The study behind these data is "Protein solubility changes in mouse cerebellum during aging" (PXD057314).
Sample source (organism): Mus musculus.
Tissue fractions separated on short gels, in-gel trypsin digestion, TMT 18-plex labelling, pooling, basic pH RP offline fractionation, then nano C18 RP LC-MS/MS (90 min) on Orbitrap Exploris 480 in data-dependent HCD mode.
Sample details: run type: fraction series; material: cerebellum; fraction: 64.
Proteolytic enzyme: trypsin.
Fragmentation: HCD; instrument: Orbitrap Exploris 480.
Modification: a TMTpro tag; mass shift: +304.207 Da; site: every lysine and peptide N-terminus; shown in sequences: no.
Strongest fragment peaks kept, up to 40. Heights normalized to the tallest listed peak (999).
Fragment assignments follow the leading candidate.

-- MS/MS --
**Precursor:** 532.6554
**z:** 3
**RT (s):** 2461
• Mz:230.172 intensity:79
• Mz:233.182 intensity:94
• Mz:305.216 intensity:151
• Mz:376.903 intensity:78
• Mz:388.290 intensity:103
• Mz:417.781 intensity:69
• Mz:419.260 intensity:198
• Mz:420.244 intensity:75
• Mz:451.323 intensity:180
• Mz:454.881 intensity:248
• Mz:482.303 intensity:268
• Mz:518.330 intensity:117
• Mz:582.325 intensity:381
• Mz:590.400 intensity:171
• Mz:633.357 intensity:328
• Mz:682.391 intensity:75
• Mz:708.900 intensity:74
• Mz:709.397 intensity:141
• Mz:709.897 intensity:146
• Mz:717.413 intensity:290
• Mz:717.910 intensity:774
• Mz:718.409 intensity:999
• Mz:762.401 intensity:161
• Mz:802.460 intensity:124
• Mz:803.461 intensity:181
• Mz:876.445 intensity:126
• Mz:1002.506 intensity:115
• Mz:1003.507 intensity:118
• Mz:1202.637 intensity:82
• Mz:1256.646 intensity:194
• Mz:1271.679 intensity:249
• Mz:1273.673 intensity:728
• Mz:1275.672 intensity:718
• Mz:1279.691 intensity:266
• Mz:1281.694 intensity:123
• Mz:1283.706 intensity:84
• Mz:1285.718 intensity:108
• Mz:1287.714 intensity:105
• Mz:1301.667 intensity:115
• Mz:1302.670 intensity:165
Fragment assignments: [(633.357, "b3"), (482.303, "y5++"), (419.260, "b1"), (451.323, "y1"), (590.400, "y2-NH3"), (762.401, "b4"), (305.216, "tag ion"), (876.445, "b5"), (518.330, "b2"), (417.781, "y4++")]
Likeliest peptide: NVDENIRK
Reliability: 99%
Molecular formula: C56[13C]14H120N16[15N]4O21
Theoretical neutral mass: 1594.9288 Da
Precursor mass error: +9.7 ppm
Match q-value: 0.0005
Organism: Mus musculus
Observed mass: 1594.944 Da
Order not shown by the fragments: I6-R7